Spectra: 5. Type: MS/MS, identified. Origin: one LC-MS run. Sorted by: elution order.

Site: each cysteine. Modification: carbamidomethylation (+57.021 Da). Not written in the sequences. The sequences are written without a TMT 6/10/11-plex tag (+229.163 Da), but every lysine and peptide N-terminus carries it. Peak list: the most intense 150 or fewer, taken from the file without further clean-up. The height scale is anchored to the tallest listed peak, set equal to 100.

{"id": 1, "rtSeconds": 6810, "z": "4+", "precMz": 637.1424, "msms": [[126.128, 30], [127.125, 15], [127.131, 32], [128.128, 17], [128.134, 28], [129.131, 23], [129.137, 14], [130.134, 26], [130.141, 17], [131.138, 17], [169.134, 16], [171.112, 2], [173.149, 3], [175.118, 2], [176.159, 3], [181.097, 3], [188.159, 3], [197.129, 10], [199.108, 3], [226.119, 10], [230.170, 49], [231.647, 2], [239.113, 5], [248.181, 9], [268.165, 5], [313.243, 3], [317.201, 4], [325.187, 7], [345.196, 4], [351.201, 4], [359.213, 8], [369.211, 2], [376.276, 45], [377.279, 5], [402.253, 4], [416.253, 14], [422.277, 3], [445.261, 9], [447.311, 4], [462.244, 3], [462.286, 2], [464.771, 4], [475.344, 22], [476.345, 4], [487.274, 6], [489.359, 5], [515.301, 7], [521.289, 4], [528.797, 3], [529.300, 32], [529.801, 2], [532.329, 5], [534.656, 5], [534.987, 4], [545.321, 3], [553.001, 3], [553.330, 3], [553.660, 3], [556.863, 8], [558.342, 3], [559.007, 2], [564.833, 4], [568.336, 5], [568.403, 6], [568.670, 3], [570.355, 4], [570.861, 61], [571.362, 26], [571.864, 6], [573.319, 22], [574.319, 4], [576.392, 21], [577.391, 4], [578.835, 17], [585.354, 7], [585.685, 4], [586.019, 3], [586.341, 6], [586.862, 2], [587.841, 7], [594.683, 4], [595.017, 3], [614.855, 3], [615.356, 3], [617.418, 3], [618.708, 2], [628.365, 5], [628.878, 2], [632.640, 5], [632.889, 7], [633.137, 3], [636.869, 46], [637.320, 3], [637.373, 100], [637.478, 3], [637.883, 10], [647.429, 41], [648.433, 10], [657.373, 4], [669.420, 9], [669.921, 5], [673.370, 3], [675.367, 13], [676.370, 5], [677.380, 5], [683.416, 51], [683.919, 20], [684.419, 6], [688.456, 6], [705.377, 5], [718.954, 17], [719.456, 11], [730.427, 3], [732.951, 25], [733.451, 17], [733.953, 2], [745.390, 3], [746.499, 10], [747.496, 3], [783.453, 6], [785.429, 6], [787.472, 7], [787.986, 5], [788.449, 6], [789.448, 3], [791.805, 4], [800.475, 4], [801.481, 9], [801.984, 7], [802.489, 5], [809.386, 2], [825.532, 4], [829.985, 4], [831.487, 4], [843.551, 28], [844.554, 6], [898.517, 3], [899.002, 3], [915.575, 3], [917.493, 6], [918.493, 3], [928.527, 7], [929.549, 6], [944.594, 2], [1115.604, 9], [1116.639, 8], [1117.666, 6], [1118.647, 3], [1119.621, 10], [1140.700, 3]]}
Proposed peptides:
  SQQPLKPQVHTPVATVK (confidence 99%)
Explained intensity: 59%
Peak annotations: b6++ (570.861), b8++ (683.416), cleaved tag (230.170), y1 (376.276), y4 (647.429), tag reporter (127.131), tag reporter (126.128), y6 (843.551), tag reporter (128.134), tag reporter (130.134), b6++ M+1 (571.362), b9++ (732.951), tag reporter (129.131), b3 (573.319), y2 (475.344), y3 (576.392), b8++ M+1 (683.919), b9++ M+1 (733.451), tag reporter (128.128), tag reporter (130.141), tag reporter (131.138), internal PV-CO (169.134), tag reporter (127.125), tag reporter (129.137), y4 M+1 (648.433), internal PV (197.129), y5 (746.499), internal QP (226.119), b10++ (801.481), b2 (445.261), b10++ M+1 (801.984), internal PQV (325.187), precursor-NH3++++ (632.889), b6++ M+2 (571.864), b5 (783.453), b8++ M+2 (684.419), y6 M+1 (844.554), internal PLK (568.403), b11+++ (568.336), y8-H2O++ (532.329), precursor-H2O++++ (632.640), b10++ M+2 (802.489), internal PVA (268.165), b10+++ (534.656), y1 M+1 (377.279), internal HT (239.113), b3 M+1 (574.319), y2 M+1 (476.345), b1 (317.201), b10+++ M+1 (534.987), y3 M+1 (577.391), y6-H2O (825.532), y6++ (422.277), y5 M+1 (747.496), b11+++ M+1 (568.670), precursor-NH3++++ M+1 (633.137), internal TP-H2O (181.097), internal PQVH (462.244), internal TP (199.108), a3 (545.321), b9++ M+2 (733.953), internal TPVA (369.211), y7 (944.594), internal VA (171.112)

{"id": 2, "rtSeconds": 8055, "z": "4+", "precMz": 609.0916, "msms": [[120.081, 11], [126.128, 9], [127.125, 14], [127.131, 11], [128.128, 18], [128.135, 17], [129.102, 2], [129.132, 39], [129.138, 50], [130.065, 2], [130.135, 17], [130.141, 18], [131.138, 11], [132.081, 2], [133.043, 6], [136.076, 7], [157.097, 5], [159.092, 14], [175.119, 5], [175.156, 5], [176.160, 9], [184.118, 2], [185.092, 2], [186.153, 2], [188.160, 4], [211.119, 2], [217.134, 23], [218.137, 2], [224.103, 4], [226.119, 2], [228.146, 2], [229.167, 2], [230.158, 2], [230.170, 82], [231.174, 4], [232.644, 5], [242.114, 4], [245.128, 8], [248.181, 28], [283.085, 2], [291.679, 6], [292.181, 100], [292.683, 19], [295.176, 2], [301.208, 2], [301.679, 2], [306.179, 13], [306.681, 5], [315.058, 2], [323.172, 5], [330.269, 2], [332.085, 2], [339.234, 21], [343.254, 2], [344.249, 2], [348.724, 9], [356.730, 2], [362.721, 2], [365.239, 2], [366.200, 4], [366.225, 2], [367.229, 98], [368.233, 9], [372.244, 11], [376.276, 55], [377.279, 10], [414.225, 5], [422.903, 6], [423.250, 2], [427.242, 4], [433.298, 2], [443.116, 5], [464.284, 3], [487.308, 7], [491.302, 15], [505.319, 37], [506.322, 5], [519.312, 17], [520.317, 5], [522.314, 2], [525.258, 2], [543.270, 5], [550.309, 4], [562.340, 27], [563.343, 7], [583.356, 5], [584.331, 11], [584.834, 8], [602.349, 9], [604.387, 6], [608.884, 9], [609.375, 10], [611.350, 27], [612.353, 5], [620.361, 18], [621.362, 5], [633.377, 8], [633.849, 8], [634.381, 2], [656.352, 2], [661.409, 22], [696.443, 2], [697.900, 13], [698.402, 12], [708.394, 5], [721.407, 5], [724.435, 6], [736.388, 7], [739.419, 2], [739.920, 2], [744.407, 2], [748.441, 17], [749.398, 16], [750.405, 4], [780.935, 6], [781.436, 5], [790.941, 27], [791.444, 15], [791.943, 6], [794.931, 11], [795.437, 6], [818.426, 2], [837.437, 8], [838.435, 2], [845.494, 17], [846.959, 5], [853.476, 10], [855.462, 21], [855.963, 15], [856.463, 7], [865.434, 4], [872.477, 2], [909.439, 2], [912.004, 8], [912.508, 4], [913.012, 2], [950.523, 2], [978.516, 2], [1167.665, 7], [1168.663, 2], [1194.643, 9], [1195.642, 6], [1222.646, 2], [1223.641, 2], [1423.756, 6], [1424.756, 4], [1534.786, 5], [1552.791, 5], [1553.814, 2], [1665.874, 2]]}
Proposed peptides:
  HPFIEWARPPQPSGVEK (confidence 99%)
Explained intensity: 65%
Peak annotations: b1 (367.229), cleaved tag (230.170), y1 (376.276), tag reporter (129.138), tag reporter (129.132), y2 (505.319), y12++ (790.941), b3 (611.350), internal PF-CO (217.134), y4 (661.409), a1 (339.234), y13++ (855.462), tag reporter (128.128), tag reporter (130.141), y5 (748.441), y6 (845.494), tag reporter (130.135), tag reporter (128.135), y13++ M+1 (855.963), y12++ M+1 (791.444), immonium W (159.092), tag reporter (127.125), b3++ (306.179), y11++ (697.900), y11++ M+1 (698.402), tag reporter (131.138), immonium F (120.081), tag reporter (127.131), y9++ (584.331), b11++ (794.931), b5 (853.476), y1 M+1 (377.279), b1 M+1 (368.233), tag reporter (126.128), y9++ M+1 (584.834), internal PF (245.128), b8++ (633.849), y14++ (912.004), y9 (1167.665), y2-H2O (487.308), y13++ M+2 (856.463), b11++ M+1 (795.437), y12++ M+2 (791.943), y3 (604.387), b8+++ (422.903), b4 (724.435), internal PPQ (323.172), b3++ M+1 (306.681), internal WAR (414.225), a3 (583.356), internal EWAR (543.270), internal GV (157.097), y2 M+1 (506.322), b2++ (232.644), b3 M+1 (612.353), b5++ (427.242), cleaved tag M+1 (231.174), y14++ M+1 (912.508), internal PSG (242.114), internal PSG-H2O (224.103), b2 (464.284), internal PS (185.092), b4++ (362.721), y6++ (423.250), internal GV-CO (129.102), b1++ (184.118), y14++ M+2 (913.012), y9 M+1 (1168.663), internal PQ (226.119), internal PF-CO M+1 (218.137), internal AR (228.146), a4 (696.443)

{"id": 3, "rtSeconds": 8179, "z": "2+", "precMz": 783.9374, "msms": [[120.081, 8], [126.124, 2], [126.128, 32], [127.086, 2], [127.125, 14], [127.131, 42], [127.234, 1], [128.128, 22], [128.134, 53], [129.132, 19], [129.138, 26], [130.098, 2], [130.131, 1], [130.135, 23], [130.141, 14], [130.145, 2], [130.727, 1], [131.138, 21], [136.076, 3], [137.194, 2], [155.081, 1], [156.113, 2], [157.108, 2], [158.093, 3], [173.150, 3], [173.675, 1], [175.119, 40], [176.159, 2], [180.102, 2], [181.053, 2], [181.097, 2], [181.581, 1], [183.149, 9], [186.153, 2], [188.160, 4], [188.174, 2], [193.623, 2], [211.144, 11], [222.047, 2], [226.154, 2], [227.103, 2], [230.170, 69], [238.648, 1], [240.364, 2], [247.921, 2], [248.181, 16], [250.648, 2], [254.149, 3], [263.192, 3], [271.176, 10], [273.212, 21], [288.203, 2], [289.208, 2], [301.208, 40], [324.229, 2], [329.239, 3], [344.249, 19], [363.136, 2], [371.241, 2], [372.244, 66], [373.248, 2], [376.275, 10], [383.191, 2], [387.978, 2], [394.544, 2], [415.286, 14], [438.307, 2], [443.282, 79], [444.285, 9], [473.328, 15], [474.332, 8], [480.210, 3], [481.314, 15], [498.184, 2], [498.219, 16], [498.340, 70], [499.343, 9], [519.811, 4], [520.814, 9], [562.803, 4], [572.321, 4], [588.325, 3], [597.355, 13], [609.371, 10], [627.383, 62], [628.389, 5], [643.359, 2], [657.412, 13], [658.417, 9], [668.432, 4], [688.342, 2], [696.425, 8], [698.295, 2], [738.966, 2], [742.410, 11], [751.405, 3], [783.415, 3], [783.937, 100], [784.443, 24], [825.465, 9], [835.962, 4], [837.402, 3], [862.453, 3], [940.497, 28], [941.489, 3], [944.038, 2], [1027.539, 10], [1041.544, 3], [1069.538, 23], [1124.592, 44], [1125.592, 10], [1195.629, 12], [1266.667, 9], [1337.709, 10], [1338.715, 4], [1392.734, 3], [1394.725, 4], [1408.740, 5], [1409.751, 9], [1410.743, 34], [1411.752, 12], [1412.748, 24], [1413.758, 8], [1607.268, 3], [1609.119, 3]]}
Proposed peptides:
  AAAPGVEDEPLLR (confidence 99%)
Explained intensity: 79%
Peak annotations: precursor++ (783.937), b3 (443.282), y4 (498.340), cleaved tag (230.170), b2 (372.244), y5 (627.383), tag reporter (128.134), y10 (1124.592), tag reporter (127.131), b1 (301.208), y1 (175.119), tag reporter (126.128), b8 (940.497), tag reporter (129.138), precursor++ M+1 (784.443), b9 (1069.538), tag reporter (130.135), tag reporter (128.128), a1 (273.212), tag reporter (131.138), a2 (344.249), tag reporter (129.132), internal PGVED (498.219), y4-NH3 (481.314), tag reporter (127.125), tag reporter (130.141), a3 (415.286), b5 (597.355), y11 (1195.629), internal PL (211.144), y6 (742.410), y5-H2O (609.371), y9 (1027.539), y2-NH3 (271.176), y10 M+1 (1125.592), y12 (1266.667), internal PL-CO (183.149), y4 M+1 (499.343), b3 M+1 (444.285), b7 (825.465), b6 (696.425), y5 M+1 (628.389), a6 (668.432), y10++ (562.803), y1-NH3 (158.093), a9 (1041.544), internal PGV (254.149), y2 (288.203), internal PGVE (383.191), b2 M+1 (373.248), internal PLL (324.229), tag reporter (130.145), internal PG-CO (127.086), y1-H2O (157.108), internal EP (227.103), tag reporter (126.124), internal PG (155.081), tag reporter (130.131)

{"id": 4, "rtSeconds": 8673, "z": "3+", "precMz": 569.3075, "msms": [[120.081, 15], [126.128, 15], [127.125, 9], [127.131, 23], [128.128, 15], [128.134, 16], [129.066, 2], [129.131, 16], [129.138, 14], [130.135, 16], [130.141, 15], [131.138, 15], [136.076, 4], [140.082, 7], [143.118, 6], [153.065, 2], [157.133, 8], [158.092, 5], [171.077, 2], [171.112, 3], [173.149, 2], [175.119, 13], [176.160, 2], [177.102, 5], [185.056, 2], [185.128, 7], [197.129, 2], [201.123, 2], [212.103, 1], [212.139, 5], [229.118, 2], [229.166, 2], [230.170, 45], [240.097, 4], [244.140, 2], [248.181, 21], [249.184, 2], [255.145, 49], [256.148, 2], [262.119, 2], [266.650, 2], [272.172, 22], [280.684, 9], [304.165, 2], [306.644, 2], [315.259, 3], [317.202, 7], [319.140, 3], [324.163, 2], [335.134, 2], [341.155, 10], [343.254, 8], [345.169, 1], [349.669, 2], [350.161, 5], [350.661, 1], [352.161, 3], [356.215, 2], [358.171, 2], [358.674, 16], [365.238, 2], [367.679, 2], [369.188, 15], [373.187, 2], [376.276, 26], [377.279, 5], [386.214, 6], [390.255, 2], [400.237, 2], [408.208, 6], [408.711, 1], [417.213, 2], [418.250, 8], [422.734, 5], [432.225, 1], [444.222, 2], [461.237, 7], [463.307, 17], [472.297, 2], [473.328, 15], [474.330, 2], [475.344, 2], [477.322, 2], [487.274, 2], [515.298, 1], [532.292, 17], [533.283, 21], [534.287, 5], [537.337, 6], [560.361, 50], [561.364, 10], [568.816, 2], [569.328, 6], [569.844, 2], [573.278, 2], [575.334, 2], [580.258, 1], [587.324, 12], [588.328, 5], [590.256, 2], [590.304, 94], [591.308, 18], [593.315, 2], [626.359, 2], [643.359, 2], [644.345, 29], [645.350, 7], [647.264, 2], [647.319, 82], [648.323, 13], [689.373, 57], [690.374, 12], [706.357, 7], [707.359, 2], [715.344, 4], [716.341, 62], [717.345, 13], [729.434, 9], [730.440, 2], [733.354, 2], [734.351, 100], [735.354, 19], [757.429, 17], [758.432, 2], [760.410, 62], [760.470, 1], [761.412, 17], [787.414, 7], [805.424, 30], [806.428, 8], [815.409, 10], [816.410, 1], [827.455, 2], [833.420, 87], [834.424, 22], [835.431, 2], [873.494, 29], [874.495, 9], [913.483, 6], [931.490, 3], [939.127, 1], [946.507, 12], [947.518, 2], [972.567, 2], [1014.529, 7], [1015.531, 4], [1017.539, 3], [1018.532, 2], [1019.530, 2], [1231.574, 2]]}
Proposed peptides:
  STNDSVLAVGFNPR (confidence 99%)
Explained intensity: 72%
Peak annotations: b5 (734.351), y5 (590.304), b6 (833.420), b4 (647.319), y7 (760.410), b5-H2O (716.341), y6 (689.373), y2-NH3 (255.145), cleaved tag (230.170), a6 (805.424), y8 (873.494), tag reporter (127.131), b6 M+1 (834.424), y2 (272.172), y4 (533.283), b5 M+1 (735.354), y5 M+1 (591.308), b3 (532.292), y7 M+1 (761.412), tag reporter (129.131), tag reporter (130.135), tag reporter (128.134), immonium F (120.081), tag reporter (131.138), tag reporter (126.128), tag reporter (128.128), tag reporter (130.141), y3-NH3 (369.188), tag reporter (129.138), b5-H2O M+1 (717.345), y1 (175.119), b4 M+1 (648.323), b7 (946.507), y6 M+1 (690.374), b6-H2O (815.409), tag reporter (127.125), y8 M+1 (874.495), a6 M+1 (806.428), internal LA-CO (157.133), b2 (418.250), a5 (706.357), internal LA (185.128), b1 (317.202), y3 (386.214), internal AV-CO (143.118), y1-NH3 (158.092), y4 M+1 (534.287), internal GFN (319.140), b8 (1017.539), internal AV (171.112), a2 (390.255), b2-H2O (400.237), internal FN (262.119), y5-NH3 (573.278), y2-NH3 M+1 (256.148), y9 (972.567), a5 M+1 (707.359), b7 M+1 (947.518), internal VGF (304.165), b6 M+2 (835.431), b6-H2O M+1 (816.410), internal NP (212.103)

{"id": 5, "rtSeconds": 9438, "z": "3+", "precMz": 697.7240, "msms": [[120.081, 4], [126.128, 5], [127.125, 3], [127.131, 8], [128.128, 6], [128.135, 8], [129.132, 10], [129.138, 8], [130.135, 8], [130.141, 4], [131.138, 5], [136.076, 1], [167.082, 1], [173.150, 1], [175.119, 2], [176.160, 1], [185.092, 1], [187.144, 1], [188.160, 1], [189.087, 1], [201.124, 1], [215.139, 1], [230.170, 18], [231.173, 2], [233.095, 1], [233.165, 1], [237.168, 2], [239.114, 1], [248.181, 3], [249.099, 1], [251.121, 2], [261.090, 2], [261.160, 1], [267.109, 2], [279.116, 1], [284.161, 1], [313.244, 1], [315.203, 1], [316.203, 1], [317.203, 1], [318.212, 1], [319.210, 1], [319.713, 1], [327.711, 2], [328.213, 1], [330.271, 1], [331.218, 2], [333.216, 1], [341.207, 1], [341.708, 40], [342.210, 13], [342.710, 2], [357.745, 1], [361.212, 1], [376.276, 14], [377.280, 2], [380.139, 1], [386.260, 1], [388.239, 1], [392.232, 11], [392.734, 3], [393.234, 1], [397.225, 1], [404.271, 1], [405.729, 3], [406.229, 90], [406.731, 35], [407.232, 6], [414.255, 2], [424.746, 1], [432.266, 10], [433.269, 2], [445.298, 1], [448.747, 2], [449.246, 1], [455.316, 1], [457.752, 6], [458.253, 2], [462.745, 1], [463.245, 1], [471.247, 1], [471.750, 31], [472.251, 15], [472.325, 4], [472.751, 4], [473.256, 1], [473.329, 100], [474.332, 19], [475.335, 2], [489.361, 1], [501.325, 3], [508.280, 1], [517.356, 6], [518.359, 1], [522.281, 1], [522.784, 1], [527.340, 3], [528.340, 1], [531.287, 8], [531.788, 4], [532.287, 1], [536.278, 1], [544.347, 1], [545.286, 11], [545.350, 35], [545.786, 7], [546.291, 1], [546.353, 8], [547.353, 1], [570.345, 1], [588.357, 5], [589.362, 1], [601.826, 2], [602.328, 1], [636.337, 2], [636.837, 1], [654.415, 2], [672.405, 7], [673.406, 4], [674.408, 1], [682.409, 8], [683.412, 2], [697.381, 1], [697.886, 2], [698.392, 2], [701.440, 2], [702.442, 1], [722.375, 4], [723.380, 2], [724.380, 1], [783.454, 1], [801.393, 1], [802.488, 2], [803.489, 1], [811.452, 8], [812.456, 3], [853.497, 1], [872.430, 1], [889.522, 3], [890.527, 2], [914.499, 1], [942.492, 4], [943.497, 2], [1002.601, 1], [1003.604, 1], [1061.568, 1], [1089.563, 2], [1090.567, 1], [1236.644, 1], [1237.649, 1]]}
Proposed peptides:
  TTIHEMFLSTLDPK (confidence 99%)
Explained intensity: 85%
Peak annotations: y2 (473.329), b5++ (406.229), b4++ (341.708), b5++ M+1 (406.731), b3 (545.350), b6++ (471.750), y2 M+1 (474.332), cleaved tag (230.170), b6++ M+1 (472.251), y1 (376.276), b4++ M+1 (342.210), b7++ (545.286), tag reporter (129.132), b2 (432.266), b5 (811.452), b3 M+1 (546.353), tag reporter (130.135), tag reporter (129.138), tag reporter (127.131), tag reporter (128.135), b4 (682.409), b7++ M+1 (545.786), b5++ M+2 (407.232), tag reporter (128.128), a3 (517.356), y3 (588.357), tag reporter (131.138), tag reporter (126.128), b6 (942.492), tag reporter (130.141), immonium F (120.081), b6++ M+2 (472.751), b5 M+1 (812.456), tag reporter (127.125), y6 (889.522), b3-H2O (527.340), b4 M+1 (683.412), y1 M+1 (377.280), y4 (701.440), b8++ (601.826), internal HE (267.109), y5 (802.488), b1 (331.218), y6 M+1 (890.527), internal MF-CO (251.121), y2 M+2 (475.335), b6 M+1 (943.497), b4++ M+2 (342.710), a4 (654.415), internal EM (261.090), b9-H2O++ (636.337), b2 M+1 (433.269), b2-H2O (414.255), cleaved tag M+1 (231.173), b7 (1089.563), y2++ (237.168), internal HE-H2O (249.099), b6++ M+3 (473.256), internal FL-CO (233.165), internal EM-CO (233.095), internal MF (279.116), y3 M+1 (589.362), b7-H2O++ (536.278), a2 (404.271), internal TI-CO (187.144), internal LS (201.124), b8++ M+1 (602.328), b7++ M+2 (546.291), a7 (1061.568), b5-H2O++ (397.225), b7 M+1 (1090.567), y3-H2O (570.345), b6-H2O++ (462.745), a5 (783.454), b9-H2O++ M+1 (636.837), a3 M+1 (518.359), y2-H2O (455.316), b3 M+2 (547.353), internal TI (215.139), y5 M+1 (803.489), y7 (1002.601), b3-H2O M+1 (528.340), a6 (914.499), internal HE-CO (239.114), b6-H2O++ M+1 (463.245), internal FL (261.160), y7 M+1 (1003.604), internal ST (189.087), y4 M+1 (702.442)

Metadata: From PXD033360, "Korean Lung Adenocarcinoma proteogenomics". Taxonomy: Homo sapiens. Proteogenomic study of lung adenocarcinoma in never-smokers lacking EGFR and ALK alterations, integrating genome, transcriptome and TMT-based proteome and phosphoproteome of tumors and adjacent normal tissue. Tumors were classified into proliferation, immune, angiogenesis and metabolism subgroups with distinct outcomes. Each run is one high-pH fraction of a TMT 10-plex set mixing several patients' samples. Conditions of this sample: material: lung tissue; clinical group: never-smoker lung adenocarcinoma without EGFR or ALK alteration; extract: tryptic peptides, high-pH reversed-phase fraction, global proteome; fraction: 17. Protease for the digest: trypsin. Measured on Q Exactive (HCD).